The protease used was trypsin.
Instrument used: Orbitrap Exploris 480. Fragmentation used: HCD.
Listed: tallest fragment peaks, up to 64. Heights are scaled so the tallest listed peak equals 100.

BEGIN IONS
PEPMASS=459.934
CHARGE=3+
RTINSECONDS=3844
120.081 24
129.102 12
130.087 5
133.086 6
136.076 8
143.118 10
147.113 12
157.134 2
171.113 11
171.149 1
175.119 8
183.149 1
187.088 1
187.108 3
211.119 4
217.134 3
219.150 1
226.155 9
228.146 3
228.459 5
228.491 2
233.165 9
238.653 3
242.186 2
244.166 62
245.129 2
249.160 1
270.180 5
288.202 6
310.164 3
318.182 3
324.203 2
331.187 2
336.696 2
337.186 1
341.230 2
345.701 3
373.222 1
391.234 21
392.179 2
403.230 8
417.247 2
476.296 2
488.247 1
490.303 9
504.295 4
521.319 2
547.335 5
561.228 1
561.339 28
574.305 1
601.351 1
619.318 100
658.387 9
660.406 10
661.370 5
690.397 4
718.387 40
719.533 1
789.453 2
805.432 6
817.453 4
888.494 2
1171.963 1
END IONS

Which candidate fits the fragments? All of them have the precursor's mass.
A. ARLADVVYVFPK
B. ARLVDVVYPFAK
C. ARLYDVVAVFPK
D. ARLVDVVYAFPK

C, i.e. ARLYDVVAVFPK.

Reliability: firm
Fragment assignments: y1 = 147.11; y2 = 244.17; y3 = 391.23; y4 = 490.30; y5 = 561.34; y6 = 660.41; b2 = 228.15; b3 = 341.23; b4 = 504.30; b5 = 619.32; b5 2+ = 310.16; b6 = 718.39; b7 = 817.45; b8 = 888.49; y1-H2O = 129.10; y1-NH3 = 130.09; y2-H2O = 226.16; y3-H2O = 373.22; b2-NH3 = 211.12; b3-NH3 = 324.20; a4 = 476.30; a6 = 690.40; internal-VA-CO = 143.12; internal-VA = 171.11; internal-FP-CO = 217.13; internal-FP = 245.13; internal-VVA = 270.18; internal-AVF = 318.18; internal-LYD = 392.18; internal-VAVF = 417.25; imm(F) = 120.08; imm(Y) = 136.08